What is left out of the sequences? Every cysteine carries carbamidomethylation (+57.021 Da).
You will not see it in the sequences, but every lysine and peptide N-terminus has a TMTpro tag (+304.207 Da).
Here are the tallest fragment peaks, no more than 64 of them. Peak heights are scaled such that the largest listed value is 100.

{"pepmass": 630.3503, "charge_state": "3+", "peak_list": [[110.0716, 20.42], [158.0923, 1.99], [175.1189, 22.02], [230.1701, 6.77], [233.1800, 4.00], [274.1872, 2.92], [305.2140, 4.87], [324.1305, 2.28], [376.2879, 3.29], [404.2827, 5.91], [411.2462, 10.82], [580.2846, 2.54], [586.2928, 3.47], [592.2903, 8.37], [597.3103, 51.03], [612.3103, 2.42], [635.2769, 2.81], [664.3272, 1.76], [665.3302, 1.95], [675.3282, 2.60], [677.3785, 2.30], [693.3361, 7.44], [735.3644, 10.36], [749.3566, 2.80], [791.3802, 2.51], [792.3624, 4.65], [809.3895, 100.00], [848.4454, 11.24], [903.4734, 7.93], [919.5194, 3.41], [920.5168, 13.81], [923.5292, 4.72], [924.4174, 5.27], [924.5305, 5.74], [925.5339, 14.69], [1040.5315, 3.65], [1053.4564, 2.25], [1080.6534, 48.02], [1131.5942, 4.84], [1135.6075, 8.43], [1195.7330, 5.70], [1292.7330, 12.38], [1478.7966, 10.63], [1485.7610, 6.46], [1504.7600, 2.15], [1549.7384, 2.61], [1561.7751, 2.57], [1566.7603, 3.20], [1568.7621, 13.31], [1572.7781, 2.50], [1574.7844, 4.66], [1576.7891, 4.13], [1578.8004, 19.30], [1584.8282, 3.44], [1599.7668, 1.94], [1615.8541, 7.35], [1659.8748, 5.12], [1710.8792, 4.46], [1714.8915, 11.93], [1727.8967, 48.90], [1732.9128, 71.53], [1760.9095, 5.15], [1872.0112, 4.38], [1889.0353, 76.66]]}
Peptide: VKEDPDGEHVR, probability 99%
Molecular formula: C69[13C]14H135N19[15N]4O26 | Mass error: -0.5 ppm | Species: Python bivittatus | Neutral mass: 1888.029 Da
Explained peaks:
175.1189	y1
274.1872	y2
411.2462	y3
597.3103	y5
809.3895	y7
924.4174	y8
1053.4564	y9
1485.7610	y10
404.2827	b1
1080.6534	b4
1292.7330	b6
1478.7966	b8
1615.8541	b9
158.0923	y1-NH3
580.2846	y5-NH3
791.3802	y7-H2O
792.3624	y7-NH3
376.2879	a1
1889.0353	p
324.1305	int. GEH
635.2769	int. PDGEHV
677.3785	int. KED
110.0716	immonium H
305.2140	whole tag

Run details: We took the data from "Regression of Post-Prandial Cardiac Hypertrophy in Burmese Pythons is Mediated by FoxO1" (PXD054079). The biological material was derived from Python bivittatus. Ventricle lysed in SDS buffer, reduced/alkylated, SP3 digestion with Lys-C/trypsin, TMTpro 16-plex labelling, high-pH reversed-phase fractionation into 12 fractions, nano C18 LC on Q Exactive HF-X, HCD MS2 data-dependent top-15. Conditions of this sample: material: heart ventricle tissue; mixed: pooled feeding timepoints (TMT multiplex). The digestion used trypsin. The mass spectrometer was Q Exactive HF-X. Where isotope peaks gave a fragment's charge, it was converted to its singly charged m/z.